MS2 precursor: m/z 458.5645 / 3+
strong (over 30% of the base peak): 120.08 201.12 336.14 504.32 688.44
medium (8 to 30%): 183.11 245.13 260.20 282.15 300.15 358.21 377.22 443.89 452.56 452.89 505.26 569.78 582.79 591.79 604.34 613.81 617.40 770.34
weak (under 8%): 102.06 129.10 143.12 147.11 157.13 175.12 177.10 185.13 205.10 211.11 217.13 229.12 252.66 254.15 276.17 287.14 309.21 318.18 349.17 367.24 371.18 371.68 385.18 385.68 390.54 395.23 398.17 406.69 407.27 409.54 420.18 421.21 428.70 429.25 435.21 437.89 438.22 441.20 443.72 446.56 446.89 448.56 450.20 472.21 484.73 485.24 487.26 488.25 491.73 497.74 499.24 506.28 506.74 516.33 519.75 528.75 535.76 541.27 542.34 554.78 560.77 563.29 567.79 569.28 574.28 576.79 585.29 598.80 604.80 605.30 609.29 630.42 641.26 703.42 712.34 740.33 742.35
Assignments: y1+ 175.12, y2+ 276.17, y3+ 377.22, y5+ 604.34, y6+ 703.42, y7++ 428.70, y8++ 472.21, y9++ 528.75, y10++ 585.29, y10+++ 390.54, y11++ 613.81, y11+++ 409.54, b2+ 205.10, b3+ 318.18, b7+ 770.34, y4-H2O+ 487.26, y4-NH3+ 488.25, y7-NH3++ 420.18, y9-H2O++ 519.75, y10-NH3++ 576.79, y11-H2O++ 604.80, y11-NH3++ 605.30, a2+ 177.10, a7+ 742.35, precursor-H2O+++ 452.56, precursor-NH3+++ 452.89, imm. F 120.08
Peptide: FGILSDVVQTTR plus a calcium ion in place of two protons (+37.947 Da), site not determined, fairly high

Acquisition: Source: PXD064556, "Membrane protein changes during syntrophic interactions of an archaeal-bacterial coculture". Organisms in this study: Nitratidesulfovibrio vulgaris str. Hildenborough and Methanococcus maripaludis S2. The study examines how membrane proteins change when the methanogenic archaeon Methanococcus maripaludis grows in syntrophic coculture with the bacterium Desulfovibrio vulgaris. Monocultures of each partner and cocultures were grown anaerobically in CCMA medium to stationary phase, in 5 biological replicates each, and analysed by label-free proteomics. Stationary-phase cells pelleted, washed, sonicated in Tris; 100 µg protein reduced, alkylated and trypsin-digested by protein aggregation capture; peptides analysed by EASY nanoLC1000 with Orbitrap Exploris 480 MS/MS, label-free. Experimental condition: treatment: monoculture; material: whole cells; medium: CCMA medium, anaerobic, 37 °C; time: stationary phase. Digestion protease: trypsin. Instrument = Orbitrap Exploris 480; fragmentation = HCD.